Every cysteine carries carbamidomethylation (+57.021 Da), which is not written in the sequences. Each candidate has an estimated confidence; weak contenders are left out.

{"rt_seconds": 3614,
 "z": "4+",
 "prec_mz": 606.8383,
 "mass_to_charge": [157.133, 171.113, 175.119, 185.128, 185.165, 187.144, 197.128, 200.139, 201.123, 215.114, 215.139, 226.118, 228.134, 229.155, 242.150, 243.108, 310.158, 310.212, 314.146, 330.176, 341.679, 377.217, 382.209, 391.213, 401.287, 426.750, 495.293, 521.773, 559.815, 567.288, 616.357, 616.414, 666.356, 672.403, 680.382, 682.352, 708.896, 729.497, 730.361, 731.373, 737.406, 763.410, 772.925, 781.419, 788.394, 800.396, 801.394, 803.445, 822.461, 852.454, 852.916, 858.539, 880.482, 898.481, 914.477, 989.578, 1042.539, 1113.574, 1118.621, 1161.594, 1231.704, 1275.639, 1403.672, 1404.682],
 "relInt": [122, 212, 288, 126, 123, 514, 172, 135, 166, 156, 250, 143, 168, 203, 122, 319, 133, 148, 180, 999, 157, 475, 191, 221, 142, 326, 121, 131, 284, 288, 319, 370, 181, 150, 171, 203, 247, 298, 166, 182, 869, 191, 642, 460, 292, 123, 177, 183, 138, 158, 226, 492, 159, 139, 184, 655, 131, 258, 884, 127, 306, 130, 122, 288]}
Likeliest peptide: TIKHDSVVAGGGAIEMELSKLLR
Est. probability: 99%
Precursor error: +1.4 ppm
Explained intensity: 60%
Bonds covered: 15 of 22
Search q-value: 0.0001
Neutral mass: 2423.324 Da
What each peak is: 157.133 internal-AI-CO, 171.113 internal-VA, 175.119 y1, 185.128 internal-AI, 187.144 a2, 197.128 b2-H2O, 201.123 internal-LS, 215.139 b2, 228.134 internal-VAG, 242.150 internal-GAI, 243.108 internal-AGGG, 341.679 b6^2, 382.209 b7-H2O^2, 391.213 b7^2, 401.287 y3, 495.293 y8^2, 559.815 y9^2, 616.357 y10^2, 616.414 y5, 680.382 y12^2, 682.352 b6, 708.896 y13^2, 729.497 y6, 737.406 y14^2, 763.410 b7-H2O, 772.925 y15^2, 781.419 b7, 822.461 y16^2, 858.539 y7, 880.482 b8, 989.578 y8, 1118.621 y9, 1231.704 y10

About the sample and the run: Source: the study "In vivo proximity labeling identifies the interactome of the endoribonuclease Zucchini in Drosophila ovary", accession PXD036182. Species: Drosophila melanogaster. Conditions of this sample: material: ovary; genotype: transgenic Zucchini-TurboID; treatment: bait: Zucchini-TurboID; extract: streptavidin-enriched biotinylated peptides. The digestion used trypsin. Fragment spectra were generated by HCD and measured on Orbitrap Eclipse.